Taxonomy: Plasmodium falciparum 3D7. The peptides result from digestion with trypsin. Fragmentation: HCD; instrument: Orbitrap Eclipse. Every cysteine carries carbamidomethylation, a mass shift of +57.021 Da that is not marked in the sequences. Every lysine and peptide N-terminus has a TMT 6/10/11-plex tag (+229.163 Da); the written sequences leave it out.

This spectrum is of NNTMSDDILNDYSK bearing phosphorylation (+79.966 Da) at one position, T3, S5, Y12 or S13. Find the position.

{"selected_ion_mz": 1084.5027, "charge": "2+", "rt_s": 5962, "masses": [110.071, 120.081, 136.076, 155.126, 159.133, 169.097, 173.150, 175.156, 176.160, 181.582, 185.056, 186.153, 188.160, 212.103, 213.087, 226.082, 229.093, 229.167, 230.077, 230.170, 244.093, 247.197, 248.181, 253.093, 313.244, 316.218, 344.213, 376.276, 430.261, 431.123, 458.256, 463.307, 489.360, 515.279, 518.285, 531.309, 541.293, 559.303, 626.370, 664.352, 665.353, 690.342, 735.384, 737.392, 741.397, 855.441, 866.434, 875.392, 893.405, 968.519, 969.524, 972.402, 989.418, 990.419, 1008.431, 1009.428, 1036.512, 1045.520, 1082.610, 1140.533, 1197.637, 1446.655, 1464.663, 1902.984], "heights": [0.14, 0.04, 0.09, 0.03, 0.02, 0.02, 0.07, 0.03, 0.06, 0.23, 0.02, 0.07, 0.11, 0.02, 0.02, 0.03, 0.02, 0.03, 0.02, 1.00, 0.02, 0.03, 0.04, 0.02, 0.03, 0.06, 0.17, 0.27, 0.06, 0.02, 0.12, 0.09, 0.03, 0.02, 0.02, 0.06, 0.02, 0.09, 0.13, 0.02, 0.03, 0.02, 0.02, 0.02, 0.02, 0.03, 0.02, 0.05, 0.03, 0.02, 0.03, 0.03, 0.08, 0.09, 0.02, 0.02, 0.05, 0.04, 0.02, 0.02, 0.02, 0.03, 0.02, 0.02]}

Result: site S5, NNTMS(+79.97)DDILNDYSK. S5 fits b3 at 559.303 and b4 at 690.342; the alternative, T3, fails to. A fit to y3 at 626.370, y4 at 741.397 and y5 at 855.441 is obtained with S5 and not with Y12. Fits S5, not S13: y2 at 463.307, y3 at 626.370 and y5 at 855.441.

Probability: 99%
Peak labels: 136.076 [imm(Y)], 230.170 [cleaved tag], 316.218 [a1], 344.213 [b1], 376.276 [y1], 430.261 [a2], 458.256 [b2], 463.307 [y2], 531.309 [a3], 541.293 [b3-H2O], 559.303 [b3], 626.370 [y3], 690.342 [b4], 741.397 [y4], 855.441 [y5], 968.519 [y6], 989.418 [b7-H3PO4], 990.419 [b7-H3PO4 M+1]